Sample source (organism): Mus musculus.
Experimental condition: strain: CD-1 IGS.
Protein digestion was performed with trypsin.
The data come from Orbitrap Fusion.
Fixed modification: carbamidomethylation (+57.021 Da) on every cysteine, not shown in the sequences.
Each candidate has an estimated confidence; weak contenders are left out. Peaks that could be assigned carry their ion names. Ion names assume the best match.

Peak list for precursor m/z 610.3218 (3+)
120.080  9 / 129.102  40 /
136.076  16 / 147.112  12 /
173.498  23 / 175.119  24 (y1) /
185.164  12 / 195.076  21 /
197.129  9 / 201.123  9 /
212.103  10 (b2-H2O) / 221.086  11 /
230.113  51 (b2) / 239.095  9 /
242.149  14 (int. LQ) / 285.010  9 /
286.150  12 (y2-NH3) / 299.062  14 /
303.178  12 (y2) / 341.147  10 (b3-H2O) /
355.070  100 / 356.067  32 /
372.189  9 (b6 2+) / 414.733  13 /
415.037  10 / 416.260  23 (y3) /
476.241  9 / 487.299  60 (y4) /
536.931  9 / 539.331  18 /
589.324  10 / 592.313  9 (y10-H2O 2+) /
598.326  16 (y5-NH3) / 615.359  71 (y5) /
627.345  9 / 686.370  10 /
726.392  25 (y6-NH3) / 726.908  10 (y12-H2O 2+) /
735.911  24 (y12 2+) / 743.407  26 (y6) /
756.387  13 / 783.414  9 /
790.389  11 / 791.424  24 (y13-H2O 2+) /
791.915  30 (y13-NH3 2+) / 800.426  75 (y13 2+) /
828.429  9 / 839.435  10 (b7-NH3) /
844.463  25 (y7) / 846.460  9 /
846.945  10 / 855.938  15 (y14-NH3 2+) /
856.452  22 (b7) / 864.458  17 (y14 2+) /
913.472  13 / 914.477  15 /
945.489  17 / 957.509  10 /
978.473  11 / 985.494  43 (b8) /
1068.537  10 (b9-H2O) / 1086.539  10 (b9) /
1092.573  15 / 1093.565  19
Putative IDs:
1) TQELRDLETQQALQR 0.99
PTMs: none | Elemental formula: C75H129N25O28 | Precursor error: -0.2 ppm | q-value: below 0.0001 | Order taken from the database: L4-D6